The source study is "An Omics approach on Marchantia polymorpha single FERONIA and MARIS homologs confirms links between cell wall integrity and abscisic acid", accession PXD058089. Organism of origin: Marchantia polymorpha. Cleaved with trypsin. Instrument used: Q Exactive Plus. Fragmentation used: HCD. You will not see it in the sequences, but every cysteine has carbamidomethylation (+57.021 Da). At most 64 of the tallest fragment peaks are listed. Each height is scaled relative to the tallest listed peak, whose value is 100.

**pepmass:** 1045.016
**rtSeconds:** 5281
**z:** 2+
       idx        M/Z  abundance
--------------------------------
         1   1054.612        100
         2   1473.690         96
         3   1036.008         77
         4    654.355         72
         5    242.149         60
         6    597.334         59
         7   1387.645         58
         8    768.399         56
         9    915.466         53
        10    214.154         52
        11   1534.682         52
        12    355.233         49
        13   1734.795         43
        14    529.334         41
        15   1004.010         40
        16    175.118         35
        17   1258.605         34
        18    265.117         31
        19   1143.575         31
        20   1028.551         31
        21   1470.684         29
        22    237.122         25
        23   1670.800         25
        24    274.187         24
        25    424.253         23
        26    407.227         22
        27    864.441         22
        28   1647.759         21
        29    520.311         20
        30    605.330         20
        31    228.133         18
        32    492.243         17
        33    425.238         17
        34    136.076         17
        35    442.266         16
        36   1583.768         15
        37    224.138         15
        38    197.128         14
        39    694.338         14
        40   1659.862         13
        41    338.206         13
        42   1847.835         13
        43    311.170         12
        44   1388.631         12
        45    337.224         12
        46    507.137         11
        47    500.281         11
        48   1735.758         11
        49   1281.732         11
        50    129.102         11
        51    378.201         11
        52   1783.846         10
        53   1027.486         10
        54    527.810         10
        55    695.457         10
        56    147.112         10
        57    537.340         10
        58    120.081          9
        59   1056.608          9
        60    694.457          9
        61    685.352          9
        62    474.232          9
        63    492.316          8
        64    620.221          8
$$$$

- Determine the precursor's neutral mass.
  The m/z less the proton mass (1.00728), all multiplied by 2, is 2088.017 Da.

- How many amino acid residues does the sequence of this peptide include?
  A total of 18 residues.

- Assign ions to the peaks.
  175.118 y1 +R
274.187 y2 +V
500.281 y4 +PE
597.334 y5 +P
654.355 y6 +G
768.399 y7 +N
915.466 y8 +F
1028.551 y9 +L
1143.575 y10 +D
1258.605 y11 +D
1387.645 y12 +E
1534.682 y13 +M(+15.99)
1647.759 y14 +L
1734.795 y15 +S
242.149 b2 +QL
355.233 b3 +L
442.266 b4 +S
1470.684 y13-CH4SO
1583.768 y14-CH4SO
1670.800 y15-CH4SO
224.138 b2-H2O
337.224 b3-H2O
338.206 b3-NH3
424.253 b4-H2O
425.238 b4-NH3
537.340 b5-H2O
685.352 b6-NH3
214.154 a2
1036.008 precursor-H2O++
507.137 int(M(+15.99)EDD)
120.081 imm. F

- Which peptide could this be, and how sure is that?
  1) QLLSLM(+15.99)EDDLFNGPPEVR, 0.99

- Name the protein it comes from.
  Uncharacterized protein (AXG93_3017s1400, A0A176WH10), residues 403 to 420; it is shared, with other genes numbering 1.

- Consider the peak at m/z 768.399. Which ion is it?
  Assignment for m/z 768.399: y7, i.e. the last 7 residues (NGPPEVR), charge 1+.

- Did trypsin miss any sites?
  None.

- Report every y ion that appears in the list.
  y1, y2, y4, y5, y6, y7, y8, y9, y10, y11, y12, y13, y14 and y15.